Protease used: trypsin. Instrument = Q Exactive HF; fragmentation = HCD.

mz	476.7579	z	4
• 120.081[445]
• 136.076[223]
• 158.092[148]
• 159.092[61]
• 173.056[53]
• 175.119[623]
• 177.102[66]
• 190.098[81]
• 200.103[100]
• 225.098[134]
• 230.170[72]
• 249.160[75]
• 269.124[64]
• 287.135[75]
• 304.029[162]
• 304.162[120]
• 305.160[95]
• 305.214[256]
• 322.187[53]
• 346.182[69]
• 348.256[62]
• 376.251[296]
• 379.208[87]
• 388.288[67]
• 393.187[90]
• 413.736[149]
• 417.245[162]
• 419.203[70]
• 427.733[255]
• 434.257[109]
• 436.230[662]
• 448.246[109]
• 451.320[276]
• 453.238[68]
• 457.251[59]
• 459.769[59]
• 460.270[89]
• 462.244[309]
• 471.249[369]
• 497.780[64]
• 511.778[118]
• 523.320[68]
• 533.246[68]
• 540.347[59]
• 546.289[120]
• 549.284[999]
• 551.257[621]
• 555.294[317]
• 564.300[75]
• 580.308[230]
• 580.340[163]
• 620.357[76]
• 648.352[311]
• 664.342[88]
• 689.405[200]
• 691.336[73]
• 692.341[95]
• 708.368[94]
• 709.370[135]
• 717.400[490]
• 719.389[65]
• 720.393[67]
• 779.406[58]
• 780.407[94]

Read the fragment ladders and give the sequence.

The 4+ precursor at m/z 476.7579 corresponds to a neutral mass of 1903.002 Da.

The y series is read from the C-terminus and starts from water plus a proton (19.018):
y1 175.119: +156.101 = R
y2 322.187: +147.068 = F
y3 379.208: +57.021 = G
y4 436.230: +57.022 = G
y5 551.257: +115.027 = D
y6 664.342: +113.085 = L/I
Step from the last y ion to MH+: 1239.67 = a gap, left open

With a proton (1.007) as the starting point, the b ladder from the N-terminus reads:
b1 376.251: +375.244 = A with the terminal +304.21
b2 523.320: +147.069 = F
b3 580.340: +57.020 = G
b4 717.400: +137.060 = H

b 717.400 plus y 664.342 differs from the neutral mass plus two protons by 523.28 = a gap, left open

Putting the steps together: [TMTpro]-AFGH{523.28}LDGGFR. This is not a full sequence. Mass does not tell L from I, so L stands for either.

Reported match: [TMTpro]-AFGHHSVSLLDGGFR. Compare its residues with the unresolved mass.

HSVSL accounts for the 523.28 gap (calc. 523.275).
The whole peptide comes to 1903.003 Da, against 1903.002 measured.

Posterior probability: 0.99
Peak identities:
m/z 120.081: imm F
m/z 158.092: y1-NH3
m/z 173.056: internal DG
m/z 175.119: y1
m/z 225.098: internal HS
m/z 305.160: y2-NH3
m/z 305.214: tag ion
m/z 322.187: y2
m/z 346.182: y13++++
m/z 348.256: a1
m/z 376.251: b1
m/z 379.208: y3
m/z 419.203: y4-NH3
m/z 427.733: b5++
m/z 436.230: y4
m/z 462.244: b6-H2O++
m/z 471.249: b6++
m/z 511.778: b7-H2O++
m/z 523.320: b2
m/z 533.246: y5-H2O
m/z 551.257: y5
m/z 555.294: b8-H2O++
m/z 564.300: b8++
m/z 580.340: b3
m/z 664.342: y6
m/z 689.405: a4
m/z 717.400: b4